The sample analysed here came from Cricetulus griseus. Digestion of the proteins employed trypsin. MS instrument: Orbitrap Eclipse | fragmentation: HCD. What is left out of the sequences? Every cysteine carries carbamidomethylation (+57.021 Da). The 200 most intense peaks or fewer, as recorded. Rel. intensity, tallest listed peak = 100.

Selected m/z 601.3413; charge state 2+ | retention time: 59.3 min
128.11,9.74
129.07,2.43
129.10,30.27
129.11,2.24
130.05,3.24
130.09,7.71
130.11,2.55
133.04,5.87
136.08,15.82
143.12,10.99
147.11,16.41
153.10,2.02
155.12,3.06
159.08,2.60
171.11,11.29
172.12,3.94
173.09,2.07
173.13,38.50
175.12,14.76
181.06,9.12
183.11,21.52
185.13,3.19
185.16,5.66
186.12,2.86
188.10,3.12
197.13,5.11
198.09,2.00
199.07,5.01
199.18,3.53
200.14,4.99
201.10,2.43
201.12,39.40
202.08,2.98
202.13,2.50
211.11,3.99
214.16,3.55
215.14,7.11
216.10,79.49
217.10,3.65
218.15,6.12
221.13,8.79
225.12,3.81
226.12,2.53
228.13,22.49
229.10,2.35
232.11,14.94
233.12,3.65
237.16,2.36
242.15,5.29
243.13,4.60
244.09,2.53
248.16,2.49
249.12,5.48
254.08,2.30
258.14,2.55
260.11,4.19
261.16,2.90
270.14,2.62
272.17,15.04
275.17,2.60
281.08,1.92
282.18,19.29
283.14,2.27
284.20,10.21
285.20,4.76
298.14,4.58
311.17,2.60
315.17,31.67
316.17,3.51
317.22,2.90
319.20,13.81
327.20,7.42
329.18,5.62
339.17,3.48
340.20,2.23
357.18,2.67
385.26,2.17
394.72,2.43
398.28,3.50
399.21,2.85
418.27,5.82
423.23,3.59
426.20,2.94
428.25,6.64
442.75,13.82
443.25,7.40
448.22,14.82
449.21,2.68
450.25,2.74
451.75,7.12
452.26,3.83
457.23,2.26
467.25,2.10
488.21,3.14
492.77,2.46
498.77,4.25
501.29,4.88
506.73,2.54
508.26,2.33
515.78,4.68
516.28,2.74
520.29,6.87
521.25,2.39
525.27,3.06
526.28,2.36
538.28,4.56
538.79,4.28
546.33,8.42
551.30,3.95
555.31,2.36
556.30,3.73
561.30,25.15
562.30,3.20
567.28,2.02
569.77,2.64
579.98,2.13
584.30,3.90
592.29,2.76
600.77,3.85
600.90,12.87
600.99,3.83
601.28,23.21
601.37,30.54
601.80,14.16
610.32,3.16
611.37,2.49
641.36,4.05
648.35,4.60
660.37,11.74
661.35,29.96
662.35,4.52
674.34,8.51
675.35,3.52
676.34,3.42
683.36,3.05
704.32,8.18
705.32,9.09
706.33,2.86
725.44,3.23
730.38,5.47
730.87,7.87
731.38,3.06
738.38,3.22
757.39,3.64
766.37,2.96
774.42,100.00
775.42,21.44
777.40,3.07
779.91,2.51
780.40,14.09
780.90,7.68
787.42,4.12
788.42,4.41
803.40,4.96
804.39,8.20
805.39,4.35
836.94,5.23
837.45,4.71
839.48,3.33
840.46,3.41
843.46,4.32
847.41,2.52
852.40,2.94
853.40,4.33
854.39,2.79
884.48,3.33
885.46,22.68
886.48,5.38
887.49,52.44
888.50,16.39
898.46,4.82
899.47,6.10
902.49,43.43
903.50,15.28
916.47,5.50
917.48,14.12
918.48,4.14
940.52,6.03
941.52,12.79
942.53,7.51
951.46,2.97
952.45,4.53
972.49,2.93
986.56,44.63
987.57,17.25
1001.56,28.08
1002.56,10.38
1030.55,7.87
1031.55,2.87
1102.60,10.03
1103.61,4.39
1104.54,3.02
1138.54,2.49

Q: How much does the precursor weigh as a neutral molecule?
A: 1200.668 Da, obtained as 2 × (m/z − 1.00728).

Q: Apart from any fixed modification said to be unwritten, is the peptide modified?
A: The answer is no.

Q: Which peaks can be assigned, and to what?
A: y1 +K 147.11; y2 +A 218.15; y3 +T 319.20; y4 +V 418.27; y5 +Q 546.33; y6 +D 661.35; y8 +QL 902.49; y8++ 451.75; y9 +V 1001.56; y9++ 501.29; y10 +T 1102.60; b2 +VT 201.12; b4 +VQ 428.25; y1-H2O 129.10; y1-NH3 130.09; y2-H2O 200.14; y8-H2O 884.48; y8-NH3 885.46; y8-H2O++ 442.75; y9-NH3++ 492.77; b2-H2O 183.11; b3-H2O 282.18; a2 173.13; int(TVQ) 329.18; int(QLD) 357.18; b2 isotope 202.13; y8-H2O++ isotope 443.25; y8++ isotope 452.26; y8 isotope 903.50; y9 isotope 1002.56; y10 isotope 1103.61

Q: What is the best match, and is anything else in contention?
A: VTVQLDQVTAK (high, 99%)

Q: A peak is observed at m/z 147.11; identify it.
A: m/z 147.11 is labelled y1, which refers to the last residue (K), charge 1+.